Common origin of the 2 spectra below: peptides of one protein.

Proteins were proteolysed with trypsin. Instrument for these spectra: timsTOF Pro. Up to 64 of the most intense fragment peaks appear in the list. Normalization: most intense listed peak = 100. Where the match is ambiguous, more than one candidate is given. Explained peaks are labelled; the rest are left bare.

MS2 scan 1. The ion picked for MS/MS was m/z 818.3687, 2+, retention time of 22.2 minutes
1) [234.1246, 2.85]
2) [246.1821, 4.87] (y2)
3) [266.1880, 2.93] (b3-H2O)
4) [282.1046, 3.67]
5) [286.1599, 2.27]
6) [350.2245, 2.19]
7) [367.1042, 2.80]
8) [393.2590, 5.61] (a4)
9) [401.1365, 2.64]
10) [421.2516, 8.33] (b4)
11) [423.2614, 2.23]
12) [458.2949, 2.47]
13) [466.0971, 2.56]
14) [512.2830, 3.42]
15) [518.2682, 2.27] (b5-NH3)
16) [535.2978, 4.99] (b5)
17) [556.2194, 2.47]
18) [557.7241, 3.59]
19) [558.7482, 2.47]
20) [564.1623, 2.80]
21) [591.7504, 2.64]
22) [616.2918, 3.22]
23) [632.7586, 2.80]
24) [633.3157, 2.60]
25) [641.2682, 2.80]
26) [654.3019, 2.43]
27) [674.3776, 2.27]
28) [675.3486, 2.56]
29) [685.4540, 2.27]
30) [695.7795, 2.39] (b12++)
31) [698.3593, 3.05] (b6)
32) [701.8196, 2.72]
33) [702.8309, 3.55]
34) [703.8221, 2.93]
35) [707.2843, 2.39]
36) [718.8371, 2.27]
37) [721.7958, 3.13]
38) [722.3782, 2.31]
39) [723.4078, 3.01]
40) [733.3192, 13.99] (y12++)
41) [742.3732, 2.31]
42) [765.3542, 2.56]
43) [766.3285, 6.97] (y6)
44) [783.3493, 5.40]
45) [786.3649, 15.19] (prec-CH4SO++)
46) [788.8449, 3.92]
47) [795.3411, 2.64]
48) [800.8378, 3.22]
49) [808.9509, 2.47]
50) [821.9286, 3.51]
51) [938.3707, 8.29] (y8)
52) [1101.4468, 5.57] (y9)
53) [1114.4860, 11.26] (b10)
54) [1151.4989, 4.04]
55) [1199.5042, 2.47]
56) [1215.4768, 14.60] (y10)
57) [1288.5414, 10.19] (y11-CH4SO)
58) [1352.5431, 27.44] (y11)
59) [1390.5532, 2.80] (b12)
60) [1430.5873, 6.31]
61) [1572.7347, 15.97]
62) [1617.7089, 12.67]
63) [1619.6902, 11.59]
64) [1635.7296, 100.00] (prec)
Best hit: AVLHNYGDEDM[Oxidation]EVK [high, 99%]

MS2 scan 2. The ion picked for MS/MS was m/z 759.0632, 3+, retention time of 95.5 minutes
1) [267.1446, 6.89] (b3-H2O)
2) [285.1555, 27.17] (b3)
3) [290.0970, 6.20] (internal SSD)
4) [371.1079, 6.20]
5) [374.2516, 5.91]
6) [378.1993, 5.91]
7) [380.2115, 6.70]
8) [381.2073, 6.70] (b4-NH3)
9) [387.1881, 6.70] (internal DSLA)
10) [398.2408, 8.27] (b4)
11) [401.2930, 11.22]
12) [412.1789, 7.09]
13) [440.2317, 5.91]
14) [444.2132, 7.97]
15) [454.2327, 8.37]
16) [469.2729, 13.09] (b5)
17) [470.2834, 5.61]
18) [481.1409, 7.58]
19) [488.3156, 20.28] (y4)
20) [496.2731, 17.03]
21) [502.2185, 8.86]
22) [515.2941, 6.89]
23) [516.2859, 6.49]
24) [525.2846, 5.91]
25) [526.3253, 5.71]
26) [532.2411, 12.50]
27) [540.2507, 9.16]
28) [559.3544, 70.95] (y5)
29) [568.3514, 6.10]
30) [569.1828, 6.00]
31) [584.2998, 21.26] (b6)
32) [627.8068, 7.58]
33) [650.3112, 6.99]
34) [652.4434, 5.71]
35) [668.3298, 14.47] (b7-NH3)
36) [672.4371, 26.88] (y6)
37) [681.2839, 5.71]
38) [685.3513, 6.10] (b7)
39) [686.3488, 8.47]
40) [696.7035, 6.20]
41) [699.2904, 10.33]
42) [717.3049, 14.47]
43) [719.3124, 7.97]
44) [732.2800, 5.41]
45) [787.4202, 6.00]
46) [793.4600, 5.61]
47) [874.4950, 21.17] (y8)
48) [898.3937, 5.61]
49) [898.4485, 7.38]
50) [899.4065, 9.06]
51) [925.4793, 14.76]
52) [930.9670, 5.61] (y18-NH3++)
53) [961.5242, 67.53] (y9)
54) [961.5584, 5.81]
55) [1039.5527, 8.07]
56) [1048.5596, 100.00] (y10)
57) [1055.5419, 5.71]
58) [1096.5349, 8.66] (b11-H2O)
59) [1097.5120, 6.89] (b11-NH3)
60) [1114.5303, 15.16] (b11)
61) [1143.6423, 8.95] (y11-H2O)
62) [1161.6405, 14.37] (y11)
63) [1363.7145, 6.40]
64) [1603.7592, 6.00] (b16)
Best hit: GNLLADTIDNSISSDSLASLIR [high, 99%]

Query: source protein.
Venom factor isoform X1 (LOC106592053, A0ABM3DZ83, Salmo salar).